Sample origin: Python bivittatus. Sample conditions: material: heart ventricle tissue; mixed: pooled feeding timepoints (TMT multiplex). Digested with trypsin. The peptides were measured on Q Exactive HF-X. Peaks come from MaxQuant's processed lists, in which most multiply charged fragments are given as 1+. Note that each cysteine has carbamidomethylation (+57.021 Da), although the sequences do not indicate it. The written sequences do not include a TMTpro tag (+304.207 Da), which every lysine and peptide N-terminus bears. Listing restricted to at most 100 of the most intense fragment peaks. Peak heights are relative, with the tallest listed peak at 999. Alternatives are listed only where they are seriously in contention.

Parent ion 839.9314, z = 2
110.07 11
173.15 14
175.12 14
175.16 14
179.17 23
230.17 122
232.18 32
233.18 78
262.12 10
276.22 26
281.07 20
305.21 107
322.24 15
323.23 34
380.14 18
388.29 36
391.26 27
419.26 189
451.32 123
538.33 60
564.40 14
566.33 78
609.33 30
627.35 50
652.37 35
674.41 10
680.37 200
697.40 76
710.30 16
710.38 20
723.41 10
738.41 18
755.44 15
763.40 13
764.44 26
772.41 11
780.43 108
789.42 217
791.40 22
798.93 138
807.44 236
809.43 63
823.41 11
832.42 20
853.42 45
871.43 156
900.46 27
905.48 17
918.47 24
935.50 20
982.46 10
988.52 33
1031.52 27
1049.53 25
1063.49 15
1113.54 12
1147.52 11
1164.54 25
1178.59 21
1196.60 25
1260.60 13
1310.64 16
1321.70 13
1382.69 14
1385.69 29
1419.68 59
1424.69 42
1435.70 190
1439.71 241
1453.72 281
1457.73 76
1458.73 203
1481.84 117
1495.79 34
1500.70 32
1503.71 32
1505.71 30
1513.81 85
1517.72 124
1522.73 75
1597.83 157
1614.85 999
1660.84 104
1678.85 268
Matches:
1. NFNQPM(+31.99)CK 0.90
Mods: dioxidation on M6 | Formula: C59[13C]14H117N15[15N]4O21S2 | Precursor error: +1.1 ppm | Share of listed intensity explained: 22% | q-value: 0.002 | Protein's organism: Python bivittatus
Fragment annotation: 305.21 [intact tag]; 391.26 [a1]; 419.26 [b1]; 451.32 [y1]; 538.33 [a2]; 566.33 [b2]; 652.37 [a3]; 680.37 [b3]; 791.40 [b4-NH3]; 853.42 [y4-H2O]; 871.43 [y4]; 905.48 [b5]; 982.46 [y5-NH3]; 1113.54 [y6]; 1260.60 [y7]; 1678.85 [prec]